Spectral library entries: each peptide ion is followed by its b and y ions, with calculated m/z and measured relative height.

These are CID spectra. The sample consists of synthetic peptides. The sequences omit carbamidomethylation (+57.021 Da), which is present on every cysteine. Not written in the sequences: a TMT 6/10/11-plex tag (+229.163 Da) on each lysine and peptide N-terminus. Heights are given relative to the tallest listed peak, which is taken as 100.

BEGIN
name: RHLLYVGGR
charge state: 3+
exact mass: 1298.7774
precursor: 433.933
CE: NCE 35
    551.294 100% "y(5)"
    506.319 79% "b(6)^2"
    563.340 64% "b(8)^2"
    456.784 50% "b(5)^2"
    375.253 48% "b(4)^2"
    534.829 48% "b(7)^2"
    388.230 45% "y(4)"
    664.378 44% "y(6)"
    289.162 27% "y(3)"
    318.711 23% "b(3)^2"
    386.271 20% "b(1)"
    457.764 15% "y(8)^2"
    777.462 15% "y(7)"
    262.169 14% "b(2)^2"
    389.235 11% "y(7)^2"
    175.119 10% "y(1)"
    914.521 6% "y(8)"
    193.639 5% "b(1)^2"
    232.140 5% "y(2)"
    636.414 5% "b(3)"
    523.330 4% "b(2)"
    749.498 3% "b(4)"
    912.562 3% "b(5)"
    276.150 2% "y(5)^2"
    332.692 1% "y(6)^2"
END

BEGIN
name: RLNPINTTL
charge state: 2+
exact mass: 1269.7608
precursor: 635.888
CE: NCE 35
    570.340 100% "b(8)^2"
    469.293 59% "b(6)^2"
    613.398 56% "b(3)"
    519.817 44% "b(7)^2"
    561.324 38% "y(5)"
    658.377 19% "y(6)"
    823.535 19% "b(5)"
    412.271 18% "b(5)^2"
    937.578 13% "b(6)"
    386.271 7% "b(1)"
    499.355 7% "b(2)"
    1038.626 6% "b(7)"
    355.729 5% "b(4)^2"
    233.150 4% "y(2)"
    448.240 3% "y(4)"
    772.420 3% "y(7)"
    334.197 2% "y(3)"
    710.451 2% "b(4)"
    1139.673 2% "b(8)"
END

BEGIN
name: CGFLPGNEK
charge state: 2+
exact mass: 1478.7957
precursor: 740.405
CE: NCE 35
    707.375 100% "b(4)"
    773.435 96% "y(5)"
    594.291 35% "b(3)"
    376.276 17% "y(1)"
    676.383 16% "y(4)"
    886.520 15% "y(6)"
    1090.609 13% "y(8)"
    1104.535 11% "b(8)"
    390.201 8% "b(1)"
    447.222 5% "b(2)"
    619.361 5% "y(3)"
    861.449 4% "b(6)"
    1033.588 4% "y(7)"
    505.318 3% "y(2)"
    975.492 3% "b(7)"
    804.428 2% "b(5)"
END

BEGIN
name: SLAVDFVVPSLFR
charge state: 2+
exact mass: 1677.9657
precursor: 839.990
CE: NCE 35
    964.561 100% "y(8)"
    715.419 96% "b(5)"
    619.356 42% "y(5)"
    1060.624 42% "b(8)"
    961.556 38% "b(7)"
    501.323 32% "b(3)"
    1079.588 31% "y(9)"
    862.487 22% "b(6)"
    1178.657 20% "y(10)"
    1249.694 19% "y(11)"
    430.286 18% "b(2)"
    600.392 18% "b(4)"
    718.425 16% "y(6)"
    817.493 13% "y(7)"
    317.202 11% "b(1)"
    1362.778 9% "y(12)"
    1504.861 2% "b(12)"
    322.187 1% "y(2)"
    435.271 1% "y(3)"
    522.303 1% "y(4)"
    1244.709 1% "b(10)"
END

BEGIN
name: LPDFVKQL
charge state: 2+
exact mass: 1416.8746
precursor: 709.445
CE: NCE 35
    1075.635 100% "y(7)"
    863.555 46% "y(5)"
    555.334 38% "b(3)"
    343.254 32% "b(1)"
    643.897 22% "b(7)^2"
    579.868 11% "b(6)^2"
    617.418 9% "y(3)"
    801.471 4% "b(5)"
    538.321 3% "y(7)^2"
    716.487 3% "y(4)"
    978.582 2% "y(6)"
    702.402 1% "b(4)"
END

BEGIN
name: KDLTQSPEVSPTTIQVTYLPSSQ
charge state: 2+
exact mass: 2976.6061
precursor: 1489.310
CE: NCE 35
    1092.120 100% "b(16)^2"
    1042.586 97% "b(15)^2"
    1280.717 72% "b(19)^2"
    1543.873 66% "b(10)"
    1456.841 54% "b(9)"
    1131.677 48% "b(6)"
    1044.645 41% "b(5)"
    1357.773 41% "b(8)"
    1956.105 37% "b(14)"
    978.556 34% "b(14)^2"
    1224.175 32% "b(18)^2"
    702.455 31% "b(2)"
    1142.644 30% "b(17)^2"
    922.014 15% "b(13)^2"
    871.490 10% "b(12)^2"
    916.587 10% "b(4)"
    1741.974 10% "b(12)"
    587.428 8% "b(1)"
    815.539 8% "b(3)"
    1843.021 8% "b(13)"
    531.277 7% "y(5)"
    1846.943 7% "y(17)"
    1022.515 6% "y(9)"
    1329.244 6% "b(20)^2"
    418.193 4% "y(4)"
    1135.599 4% "y(10)"
    694.341 3% "y(6)"
    795.388 3% "y(7)"
    894.457 3% "y(8)"
    1372.760 3% "b(21)^2"
    1416.276 3% "b(22)^2"
    1434.747 3% "y(13)"
    1521.780 3% "y(14)"
    1933.975 3% "y(18)"
    1228.730 1% "b(7)"
END

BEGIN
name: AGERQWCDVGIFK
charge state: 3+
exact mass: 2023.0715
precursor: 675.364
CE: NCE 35
    616.788 100% "b(8)^2"
    792.518 35% "y(5)"
    523.344 19% "y(2)"
    693.450 19% "y(4)"
    694.833 15% "b(10)^2"
    751.375 12% "b(11)^2"
    376.276 7% "y(1)"
    769.411 7% "y(10)^2"
    636.428 6% "y(3)"
    862.443 6% "y(12)^2"
    487.271 4% "b(3)"
    833.932 4% "y(11)^2"
    907.545 4% "y(6)"
    1232.568 4% "b(8)"
    322.190 3% "b(4)^2"
    559.274 3% "b(7)^2"
    643.372 3% "b(4)"
    386.219 2% "b(5)^2"
    479.259 2% "b(6)^2"
    824.909 2% "b(12)^2"
    301.207 1% "b(1)"
    358.229 1% "b(2)"
    1067.576 1% "y(7)"
    1501.742 1% "b(11)"
END

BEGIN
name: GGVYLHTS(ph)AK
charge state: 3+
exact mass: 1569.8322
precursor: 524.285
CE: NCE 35
    479.271 100% "b(7)^2"
    428.748 95% "b(6)^2"
    719.429 93% "b(5)"
    447.313 44% "y(2)"
    376.276 37% "y(1)"
    426.713 28% "y(5)^2"
    606.345 26% "b(4)"
    614.311 18% "y(3)"
    562.771 15% "b(8)^2"
    715.359 13% "y(4)"
    287.192 11% "b(1)"
    856.488 10% "b(6)"
    483.255 9% "y(6)^2"
    358.183 6% "y(4)^2"
    443.282 5% "b(3)"
    598.289 5% "b(9)^2"
END

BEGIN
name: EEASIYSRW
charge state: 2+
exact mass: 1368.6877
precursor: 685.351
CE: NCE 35
    583.306 100% "b(8)^2"
    759.409 72% "b(5)"
    488.255 55% "b(2)"
    922.472 55% "b(6)"
    882.447 54% "y(7)"
    646.325 49% "b(4)"
    1011.489 40% "y(8)"
    359.213 30% "b(1)"
    1009.504 27% "b(7)"
    559.292 22% "b(3)"
    811.410 20% "y(6)"
    611.294 17% "y(4)"
    724.378 10% "y(5)"
    448.230 8% "y(3)"
    361.198 4% "y(2)"
    205.097 2% "y(1)"
    506.248 2% "y(8)^2"
    362.692 1% "y(5)^2"
END

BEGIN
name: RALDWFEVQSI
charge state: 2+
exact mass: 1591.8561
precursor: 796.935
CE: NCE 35
    687.872 100% "b(9)^2"
    685.419 70% "b(4)"
    731.388 44% "b(10)^2"
    574.309 40% "b(7)^2"
    722.372 28% "y(6)"
    623.843 21% "b(8)^2"
    1147.610 21% "b(7)"
    1246.678 21% "b(8)"
    575.304 19% "y(5)"
    1018.567 9% "b(6)"
    871.499 8% "b(5)"
    908.451 8% "y(7)"
    509.787 7% "b(6)^2"
    1374.737 6% "b(9)"
    570.393 4% "b(3)"
    347.193 2% "y(3)"
    386.271 2% "b(1)"
    436.253 2% "b(5)^2"
    446.261 2% "y(4)"
    457.308 2% "b(2)"
END

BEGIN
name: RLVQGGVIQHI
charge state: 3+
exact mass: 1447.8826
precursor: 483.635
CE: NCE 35
    590.872 100% "b(9)^2"
    526.843 43% "b(8)^2"
    470.301 37% "b(7)^2"
    659.401 30% "b(10)^2"
    269.161 25% "y(2)"
    939.594 5% "b(7)"
    1052.678 5% "b(8)"
    420.766 4% "b(6)^2"
    510.303 2% "y(4)"
    598.424 2% "b(3)"
    723.415 2% "y(7)"
END

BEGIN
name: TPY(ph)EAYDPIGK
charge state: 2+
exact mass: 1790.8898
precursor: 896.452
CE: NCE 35
    643.434 100% "y(4)"
    1149.470 47% "b(7)"
    1461.686 21% "y(10)"
    433.297 10% "y(2)"
    331.218 8% "b(1)"
    758.461 6% "y(5)"
    800.343 4% "b(4)"
    992.561 4% "y(7)"
    376.276 3% "y(1)"
    731.347 3% "y(10)^2"
    921.524 3% "y(6)"
    1034.443 3% "b(6)"
    1359.607 3% "b(9)"
    871.380 2% "b(5)"
    1364.634 2% "y(9)"
    1416.629 1% "b(10)"
END

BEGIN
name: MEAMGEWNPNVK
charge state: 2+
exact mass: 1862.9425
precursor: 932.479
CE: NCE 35
    686.440 100% "y(4)"
    1178.517 62% "b(8)"
    878.395 51% "b(6)"
    986.562 35% "y(6)"
    800.483 31% "y(5)"
    1172.626 30% "y(8)"
    490.253 29% "b(2)"
    376.276 28% "y(1)"
    692.331 27% "b(4)"
    561.290 26% "b(3)"
    687.856 24% "y(10)^2"
    1064.474 24% "b(7)"
    1488.681 21% "b(11)"
    1374.704 16% "y(10)"
    749.352 15% "b(5)"
    1303.667 14% "y(9)"
    475.344 9% "y(2)"
    361.211 8% "b(1)"
    1389.613 8% "b(10)"
    1115.605 7% "y(7)"
    1503.746 6% "y(11)"
    1275.570 5% "b(9)"
    589.387 4% "y(3)"
END

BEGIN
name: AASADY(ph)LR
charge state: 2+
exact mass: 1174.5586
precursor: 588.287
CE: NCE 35
    646.260 100% "y(4)"
    645.341 80% "b(5)"
    531.233 79% "y(3)"
    372.244 25% "b(2)"
    301.207 24% "b(1)"
    888.370 17% "b(6)"
    1001.454 16% "b(7)"
    530.314 15% "b(4)"
    804.329 13% "y(6)"
    175.119 11% "y(1)"
    875.366 11% "y(7)"
    459.276 10% "b(3)"
    717.297 8% "y(5)"
    359.152 4% "y(5)^2"
    402.668 3% "y(6)^2"
    288.203 2% "y(2)"
    438.187 1% "y(7)^2"
END